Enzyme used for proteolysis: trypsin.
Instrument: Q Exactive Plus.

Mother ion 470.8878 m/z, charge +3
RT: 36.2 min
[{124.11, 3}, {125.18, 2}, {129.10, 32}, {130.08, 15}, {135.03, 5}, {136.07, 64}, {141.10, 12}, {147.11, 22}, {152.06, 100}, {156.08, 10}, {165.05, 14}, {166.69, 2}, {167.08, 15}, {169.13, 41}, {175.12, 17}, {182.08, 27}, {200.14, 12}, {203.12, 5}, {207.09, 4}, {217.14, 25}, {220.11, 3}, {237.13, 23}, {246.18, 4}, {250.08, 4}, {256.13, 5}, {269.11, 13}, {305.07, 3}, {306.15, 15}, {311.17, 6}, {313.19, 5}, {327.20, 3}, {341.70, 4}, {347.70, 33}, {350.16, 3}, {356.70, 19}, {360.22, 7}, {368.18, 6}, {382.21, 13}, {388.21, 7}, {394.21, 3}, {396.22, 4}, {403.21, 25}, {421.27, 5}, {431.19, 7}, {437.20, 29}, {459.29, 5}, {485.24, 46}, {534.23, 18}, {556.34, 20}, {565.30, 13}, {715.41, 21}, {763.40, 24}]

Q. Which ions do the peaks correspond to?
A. y1 (182.08), a2 (217.14), int. PAS (256.13), y2 (269.11), int. MVH (368.18), y4 (437.20), y9-H3PO4++ (485.24), y9++ (534.23), y5 (565.30), y7 (763.40)

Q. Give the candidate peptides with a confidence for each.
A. IMVHS[+79.9663]PTKPASY, very high

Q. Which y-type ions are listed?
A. y1, y2, y4, y5, y7 and y9.

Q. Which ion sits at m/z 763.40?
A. What appears at m/z 763.40 is y7, namely the last 7 residues (PTKPASY), charge 1+.

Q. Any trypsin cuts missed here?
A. It has none.

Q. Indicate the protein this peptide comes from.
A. Deubiquitinase MYSM1 (MYSM1, Q5VVJ2), residues 106 to 117.